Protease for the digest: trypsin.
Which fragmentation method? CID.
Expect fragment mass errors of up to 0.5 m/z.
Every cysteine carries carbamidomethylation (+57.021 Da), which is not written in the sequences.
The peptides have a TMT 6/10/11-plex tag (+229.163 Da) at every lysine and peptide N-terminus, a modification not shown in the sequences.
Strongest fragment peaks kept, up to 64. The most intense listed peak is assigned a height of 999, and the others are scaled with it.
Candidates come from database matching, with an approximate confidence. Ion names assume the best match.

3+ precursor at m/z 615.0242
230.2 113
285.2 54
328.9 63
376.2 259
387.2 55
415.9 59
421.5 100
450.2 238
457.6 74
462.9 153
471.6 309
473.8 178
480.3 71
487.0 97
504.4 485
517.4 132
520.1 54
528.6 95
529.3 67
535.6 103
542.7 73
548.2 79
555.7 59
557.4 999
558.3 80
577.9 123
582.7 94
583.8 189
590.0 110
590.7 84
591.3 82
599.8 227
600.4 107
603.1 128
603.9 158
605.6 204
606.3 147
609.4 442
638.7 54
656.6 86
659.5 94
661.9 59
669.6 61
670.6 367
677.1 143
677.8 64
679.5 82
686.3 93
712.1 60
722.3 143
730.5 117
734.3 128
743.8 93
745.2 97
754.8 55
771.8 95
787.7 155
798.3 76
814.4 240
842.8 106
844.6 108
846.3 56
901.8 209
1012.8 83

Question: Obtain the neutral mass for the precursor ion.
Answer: M = (m/z − 1.00728) × 3 = 1842.051 Da.

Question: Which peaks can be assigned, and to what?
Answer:
- 376.2: y1
- 450.2: a2
- 462.9: b6-H2O++
- 471.6: b6++
- 504.4: y2
- 557.4: b8++
- 583.8: y8++
- 600.4: y3-NH3
- 606.3: b3
- 609.4: precursor-H2O+++
- 670.6: b10++
- 730.5: y4
- 734.3: b11++
- 787.7: y5
- 814.4: b5

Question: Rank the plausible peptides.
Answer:
- TFQAHQNGLLQK (confident)

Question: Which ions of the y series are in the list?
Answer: y1, y2, y4, y5 and y8.

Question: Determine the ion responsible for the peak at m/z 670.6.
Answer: What appears at m/z 670.6 is b10++, namely the first 10 residues (TFQAHQNGLL), charge 2+.

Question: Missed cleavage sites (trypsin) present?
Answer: Zero missed sites.

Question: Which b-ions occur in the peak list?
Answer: b3, b5, b6, b8, b10 and b11.